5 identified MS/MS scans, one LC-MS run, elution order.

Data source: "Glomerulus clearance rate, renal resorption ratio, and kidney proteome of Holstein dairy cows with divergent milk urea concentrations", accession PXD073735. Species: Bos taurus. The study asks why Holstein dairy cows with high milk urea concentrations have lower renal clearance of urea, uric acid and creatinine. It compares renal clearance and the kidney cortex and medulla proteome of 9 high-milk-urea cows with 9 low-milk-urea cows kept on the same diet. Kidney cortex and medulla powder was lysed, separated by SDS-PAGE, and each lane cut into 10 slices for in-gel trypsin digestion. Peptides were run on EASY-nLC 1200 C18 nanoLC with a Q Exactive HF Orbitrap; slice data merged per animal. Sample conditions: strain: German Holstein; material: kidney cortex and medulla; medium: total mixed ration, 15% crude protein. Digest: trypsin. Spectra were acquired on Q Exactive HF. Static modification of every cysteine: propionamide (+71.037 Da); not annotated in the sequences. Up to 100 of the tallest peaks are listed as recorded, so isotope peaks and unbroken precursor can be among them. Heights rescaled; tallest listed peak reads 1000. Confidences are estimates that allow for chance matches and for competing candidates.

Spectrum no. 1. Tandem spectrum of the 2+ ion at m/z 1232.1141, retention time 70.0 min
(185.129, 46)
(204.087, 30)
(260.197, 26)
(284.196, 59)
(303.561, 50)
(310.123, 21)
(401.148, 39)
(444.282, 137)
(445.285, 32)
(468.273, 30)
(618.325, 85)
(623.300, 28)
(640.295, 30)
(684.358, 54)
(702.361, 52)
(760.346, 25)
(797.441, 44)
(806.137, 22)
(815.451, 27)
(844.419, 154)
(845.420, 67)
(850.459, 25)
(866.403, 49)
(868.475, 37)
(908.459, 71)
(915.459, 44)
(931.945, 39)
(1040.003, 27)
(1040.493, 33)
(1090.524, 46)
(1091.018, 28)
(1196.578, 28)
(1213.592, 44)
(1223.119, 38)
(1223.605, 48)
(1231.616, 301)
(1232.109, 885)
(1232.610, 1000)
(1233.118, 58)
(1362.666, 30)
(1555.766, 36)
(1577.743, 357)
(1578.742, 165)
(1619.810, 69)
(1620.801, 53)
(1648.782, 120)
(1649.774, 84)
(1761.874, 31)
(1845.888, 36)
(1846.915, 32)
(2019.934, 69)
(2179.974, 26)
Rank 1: AIVTTDTLAPEVESVAPECPSLK with a sodium ion in place of a proton (+21.982 Da); the site is not settled
Posterior probability: 0.90
Taxon: Bos taurus
Neutral mass: 2462.214 Da
Identified fragments: 260.20 is y2 | 444.28 is y4 | 618.33 is y5 | 844.42 is y7 | 915.46 is y8 | 1577.74 is y14 | 1648.78 is y15 | 1761.87 is y16 | 931.95 is y17^2+ | 1040.00 is y19^2+ | 1090.52 is y20^2+ | 1196.58 is y22^2+ | 185.13 is b2 | 284.20 is b3 | 702.36 is b7 | 815.45 is b8 | 1362.67 is b13 | 1619.81 is b16 | 1845.89 is b18 | 2019.93 is b19 | 1213.59 is y11-NH3 | 468.27 is b5-H2O | 684.36 is b7-H2O | 797.44 is b8-H2O | 868.48 is b9-H2O | 1223.12 is parent-H2O^2+ | 1223.61 is parent-NH3^2+ | 1232.11 is parent^2+ | 401.15 is PEC internal | 445.29 is y4 13C | 845.42 is y7 13C | 1091.02 is y20^2+ 13C | 1232.61 is parent^2+ 13C | 1233.12 is parent^2+ 13C2 | 1578.74 is y14 13C | 1620.80 is b16 13C | 1649.77 is y15 13C

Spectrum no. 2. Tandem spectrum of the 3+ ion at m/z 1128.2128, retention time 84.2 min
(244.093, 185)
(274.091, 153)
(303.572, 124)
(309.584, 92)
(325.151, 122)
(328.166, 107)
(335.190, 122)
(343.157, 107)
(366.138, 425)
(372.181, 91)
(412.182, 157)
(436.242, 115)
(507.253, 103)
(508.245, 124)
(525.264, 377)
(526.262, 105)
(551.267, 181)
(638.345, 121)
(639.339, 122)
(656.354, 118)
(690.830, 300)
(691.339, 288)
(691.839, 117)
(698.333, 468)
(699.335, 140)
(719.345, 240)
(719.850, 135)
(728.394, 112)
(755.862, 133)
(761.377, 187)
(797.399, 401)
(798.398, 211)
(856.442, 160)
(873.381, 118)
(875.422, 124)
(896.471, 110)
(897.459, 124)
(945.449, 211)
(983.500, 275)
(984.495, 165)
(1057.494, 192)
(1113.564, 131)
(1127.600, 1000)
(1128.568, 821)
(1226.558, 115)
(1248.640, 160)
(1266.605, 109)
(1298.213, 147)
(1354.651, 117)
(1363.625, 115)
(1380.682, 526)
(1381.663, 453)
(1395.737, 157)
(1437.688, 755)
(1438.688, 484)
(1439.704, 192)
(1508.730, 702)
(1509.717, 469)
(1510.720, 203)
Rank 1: ENVSILAEDLEDSLASSVAGPGNESVVFDTSTK at M+2
Posterior probability: 0.90
Modified residues: none
Matched intensity: 51%
Taxon: Bos taurus
Neutral mass: 3381.617 Da (M+2 peak)
Identified fragments: 335.19 is y3 | 436.24 is y4 | 551.27 is y5 | 698.33 is y6 | 797.40 is y7 | 896.47 is y8 | 983.50 is y9 | 1380.68 is y13 | 690.83 is y13^2+ | 1437.69 is y14 | 719.35 is y14^2+ | 1508.73 is y15 | 244.09 is b2 | 343.16 is b3 | 656.35 is b6 | 856.44 is b8 | 1266.61 is y12-NH3 | 1363.63 is y13-NH3 | 1354.65 is y27-NH3^2+ | 325.15 is b3-H2O | 412.18 is b4-H2O | 525.26 is b5-H2O | 638.35 is b6-H2O | 639.34 is b6-NH3 | 699.34 is y6 13C | 719.85 is y14^2+ 13C | 798.40 is y7 13C | 984.50 is y9 13C | 1438.69 is y14 13C

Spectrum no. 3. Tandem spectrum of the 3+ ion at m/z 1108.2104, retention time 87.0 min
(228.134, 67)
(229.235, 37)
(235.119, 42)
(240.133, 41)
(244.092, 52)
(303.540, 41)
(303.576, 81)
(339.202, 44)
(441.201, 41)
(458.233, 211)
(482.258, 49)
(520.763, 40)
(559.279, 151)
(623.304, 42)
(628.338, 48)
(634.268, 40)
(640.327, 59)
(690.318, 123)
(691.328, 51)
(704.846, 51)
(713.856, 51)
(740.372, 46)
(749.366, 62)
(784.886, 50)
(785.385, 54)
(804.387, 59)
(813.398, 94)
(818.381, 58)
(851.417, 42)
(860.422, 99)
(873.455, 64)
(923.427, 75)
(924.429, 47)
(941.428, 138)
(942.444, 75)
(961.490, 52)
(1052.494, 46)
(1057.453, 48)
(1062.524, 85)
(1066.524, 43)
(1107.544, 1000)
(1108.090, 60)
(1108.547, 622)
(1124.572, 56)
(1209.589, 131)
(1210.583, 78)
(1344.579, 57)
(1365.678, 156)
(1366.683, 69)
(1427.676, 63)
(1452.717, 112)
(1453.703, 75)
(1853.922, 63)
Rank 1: HPEDVLSYPQIFAAGMLSGVFTTGIMTPGER at M+1
Posterior probability: 0.99
Modified residues: none
Matched intensity: 43%
Taxon: Bos taurus
Neutral mass: 3321.609 Da (M+1 peak)
Identified fragments: 458.23 is y4 | 559.28 is y5 | 690.32 is y6 | 860.42 is y8 | 961.49 is y9 | 1062.52 is y10 | 1209.59 is y11 | 1365.68 is y13 | 1452.72 is y14 | 235.12 is b2 | 941.43 is b8 | 640.33 is b11^2+ | 713.86 is b12^2+ | 749.37 is b13^2+ | 784.89 is b14^2+ | 813.40 is b15^2+ | 441.20 is y4-NH3 | 785.39 is y7-H2O | 923.43 is b8-H2O | 704.85 is b12-H2O^2+ | 740.37 is b13-H2O^2+ | 804.39 is b15-H2O^2+ | 339.20 is PQI internal | 691.33 is y6 13C | 924.43 is b8-H2O 13C | 1210.58 is y11 13C | 1366.68 is y13 13C

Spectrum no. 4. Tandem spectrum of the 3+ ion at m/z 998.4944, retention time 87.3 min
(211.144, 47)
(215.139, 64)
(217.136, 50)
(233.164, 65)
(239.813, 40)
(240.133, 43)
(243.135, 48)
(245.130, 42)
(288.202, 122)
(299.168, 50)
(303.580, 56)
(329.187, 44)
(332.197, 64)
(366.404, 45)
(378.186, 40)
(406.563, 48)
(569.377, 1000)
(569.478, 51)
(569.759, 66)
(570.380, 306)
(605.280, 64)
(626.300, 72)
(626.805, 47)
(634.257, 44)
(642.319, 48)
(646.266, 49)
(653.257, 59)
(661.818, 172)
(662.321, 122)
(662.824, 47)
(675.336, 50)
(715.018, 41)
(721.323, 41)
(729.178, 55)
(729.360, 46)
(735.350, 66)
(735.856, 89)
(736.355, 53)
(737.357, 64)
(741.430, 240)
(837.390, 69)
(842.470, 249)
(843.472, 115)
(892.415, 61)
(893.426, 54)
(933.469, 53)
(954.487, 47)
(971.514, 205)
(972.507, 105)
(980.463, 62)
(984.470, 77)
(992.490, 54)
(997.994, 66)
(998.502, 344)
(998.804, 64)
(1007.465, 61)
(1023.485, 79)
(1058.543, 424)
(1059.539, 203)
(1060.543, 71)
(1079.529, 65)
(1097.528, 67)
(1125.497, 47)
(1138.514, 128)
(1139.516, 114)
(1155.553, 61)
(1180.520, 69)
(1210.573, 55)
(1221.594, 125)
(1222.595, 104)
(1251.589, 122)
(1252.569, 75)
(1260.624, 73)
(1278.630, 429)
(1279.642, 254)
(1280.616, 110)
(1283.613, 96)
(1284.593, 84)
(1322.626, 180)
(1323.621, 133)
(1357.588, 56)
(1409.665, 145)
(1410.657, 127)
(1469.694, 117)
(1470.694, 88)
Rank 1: LWWPHSEAMIAFLMGYSETGDPALLR at M+2
Posterior probability: 0.99
Modified residues: none
Matched intensity: 67%
Taxon: Bos taurus
Neutral mass: 2992.461 Da (M+2 peak)
Identified fragments: 288.20 is y2 | 569.38 is y5 | 741.43 is y7 | 842.47 is y8 | 971.51 is y9 | 1058.54 is y10 | 1221.59 is y11 | 1278.63 is y12 | 1409.67 is y13 | 1007.47 is b8 | 1138.51 is b9 | 569.76 is b9^2+ | 1251.59 is b10 | 626.30 is b10^2+ | 1322.63 is b11 | 661.82 is b11^2+ | 1469.69 is b12 | 735.35 is b12^2+ | 954.49 is y9-NH3 | 1260.62 is y12-H2O | 984.47 is y18-NH3^2+ | 217.14 is MI-CO internal | 245.13 is MI internal | 332.20 is IAF internal | 570.38 is y5 13C | 626.81 is b10^2+ 13C | 662.32 is b11^2+ 13C | 662.82 is b11^2+ 13C2 | 735.86 is b12^2+ 13C | 736.36 is b12^2+ 13C2 | 843.47 is y8 13C | 1059.54 is y10 13C | 1060.54 is y10 13C2 | 1139.52 is b9 13C | 1222.60 is y11 13C | 1279.64 is y12 13C | 1323.62 is b11 13C | 1410.66 is y13 13C | 1470.69 is b12 13C

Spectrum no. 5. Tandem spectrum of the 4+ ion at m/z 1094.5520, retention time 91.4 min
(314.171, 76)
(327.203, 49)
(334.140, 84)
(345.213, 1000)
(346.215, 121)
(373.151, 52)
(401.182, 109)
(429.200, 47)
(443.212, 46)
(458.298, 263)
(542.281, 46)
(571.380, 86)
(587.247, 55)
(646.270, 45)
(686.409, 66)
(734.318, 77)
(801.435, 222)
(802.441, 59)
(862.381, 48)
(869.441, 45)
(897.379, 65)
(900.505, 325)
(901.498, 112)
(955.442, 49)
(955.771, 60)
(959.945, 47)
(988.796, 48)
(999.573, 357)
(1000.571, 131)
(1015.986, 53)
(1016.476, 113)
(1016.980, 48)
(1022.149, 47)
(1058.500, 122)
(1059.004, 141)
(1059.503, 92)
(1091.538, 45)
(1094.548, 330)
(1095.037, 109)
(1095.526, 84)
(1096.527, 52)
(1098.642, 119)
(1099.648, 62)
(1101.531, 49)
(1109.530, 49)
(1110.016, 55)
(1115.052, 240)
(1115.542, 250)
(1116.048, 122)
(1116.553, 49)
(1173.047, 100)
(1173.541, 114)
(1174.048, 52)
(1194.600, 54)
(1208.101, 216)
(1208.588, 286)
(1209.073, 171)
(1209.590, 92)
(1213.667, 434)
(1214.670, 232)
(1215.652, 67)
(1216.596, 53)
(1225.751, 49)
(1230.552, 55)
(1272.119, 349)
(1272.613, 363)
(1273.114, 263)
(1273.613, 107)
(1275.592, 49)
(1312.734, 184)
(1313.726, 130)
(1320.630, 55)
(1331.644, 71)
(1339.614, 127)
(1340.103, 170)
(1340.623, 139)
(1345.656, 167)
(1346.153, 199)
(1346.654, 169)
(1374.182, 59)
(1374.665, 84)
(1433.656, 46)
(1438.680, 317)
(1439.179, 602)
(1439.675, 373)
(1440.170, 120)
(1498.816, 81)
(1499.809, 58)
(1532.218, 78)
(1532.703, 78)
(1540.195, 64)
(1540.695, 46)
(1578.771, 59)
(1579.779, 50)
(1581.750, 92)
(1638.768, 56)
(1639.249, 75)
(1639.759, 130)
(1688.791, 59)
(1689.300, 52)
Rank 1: VVPHGQSFQDGYAGIFHFQLWQFGEWVDVVVDDLLPTK at M+1
Posterior probability: 0.99
Modified residues: none
Matched intensity: 64%
Taxon: Bos taurus
Neutral mass: 4374.179 Da (M+1 peak)
Identified fragments: 345.21 is y3 | 458.30 is y4 | 571.38 is y5 | 686.41 is y6 | 801.44 is y7 | 900.51 is y8 | 999.57 is y9 | 1098.64 is y10 | 1213.67 is y11 | 1312.73 is y12 | 1498.82 is y13 | 1058.50 is b19^2+ | 1115.05 is b20^2+ | 1208.10 is b21^2+ | 1272.12 is b22^2+ | 1345.66 is b23^2+ | 1374.18 is b24^2+ | 1438.68 is b25^2+ | 1638.77 is b28^2+ | 327.20 is y3-H2O | 314.17 is VDV internal | 334.14 is FGE internal | 373.15 is GEW internal | 401.18 is WVD internal | 429.20 is VVDD internal | 443.21 is VDDL internal | 346.22 is y3 13C | 802.44 is y7 13C | 1000.57 is y9 13C | 1059.00 is b19^2+ 13C | 1059.50 is b19^2+ 13C2 | 1099.65 is y10 13C | 1214.67 is y11 13C | 1272.61 is b22^2+ 13C | 1273.11 is b22^2+ 13C2 | 1273.61 is b22^2+ 13C3 | 1313.73 is y12 13C | 1346.15 is b23^2+ 13C | 1346.65 is b23^2+ 13C2 | 1439.18 is b25^2+ 13C | 1439.68 is b25^2+ 13C2 | 1440.17 is b25^2+ 13C3 | 1499.81 is y13 13C